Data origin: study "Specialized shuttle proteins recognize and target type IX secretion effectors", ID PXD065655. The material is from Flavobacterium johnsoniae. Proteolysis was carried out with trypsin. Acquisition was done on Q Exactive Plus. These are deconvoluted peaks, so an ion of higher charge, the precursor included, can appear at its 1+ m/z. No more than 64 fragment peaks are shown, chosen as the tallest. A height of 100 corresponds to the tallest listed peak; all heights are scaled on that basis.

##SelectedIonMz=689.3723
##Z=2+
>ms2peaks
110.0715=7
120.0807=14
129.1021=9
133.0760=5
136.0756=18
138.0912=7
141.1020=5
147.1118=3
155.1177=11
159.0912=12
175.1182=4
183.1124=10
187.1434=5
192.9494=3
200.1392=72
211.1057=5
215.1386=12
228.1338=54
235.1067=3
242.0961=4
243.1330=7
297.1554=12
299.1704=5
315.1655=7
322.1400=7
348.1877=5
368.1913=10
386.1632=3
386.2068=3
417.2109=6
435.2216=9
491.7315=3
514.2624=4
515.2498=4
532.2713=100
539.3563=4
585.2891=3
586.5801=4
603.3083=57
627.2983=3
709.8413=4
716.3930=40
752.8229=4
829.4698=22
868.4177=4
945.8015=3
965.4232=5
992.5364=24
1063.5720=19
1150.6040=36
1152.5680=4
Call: NLSAYLLAPSNSK - secure, 99%
Precursor mass error: +0.0 ppm
Intensity explained: 78%
Bonds covered: 10 of 12
Measured neutral mass: 1376.730 Da
Peak annotations: y1-H2O at 129.10 | imm Y at 136.08 | y1 at 147.11 | a2 at 200.14 | b2-NH3 at 211.11 | b2 at 228.13 | internal AY at 235.11 | b3-H2O at 297.16 | b3 at 315.17 | internal SAY at 322.14 | y3 at 348.19 | b4-H2O at 368.19 | internal PSNS at 386.16 | b4 at 386.21 | y4-H2O at 417.21 | y4 at 435.22 | y5-H2O at 514.26 | y5-NH3 at 515.25 | y5 at 532.27 | y6-H2O at 585.29 | y6 at 603.31 | y7 at 716.39 | y8 at 829.47 | y9 at 992.54 | y10 at 1063.57 | y11 at 1150.60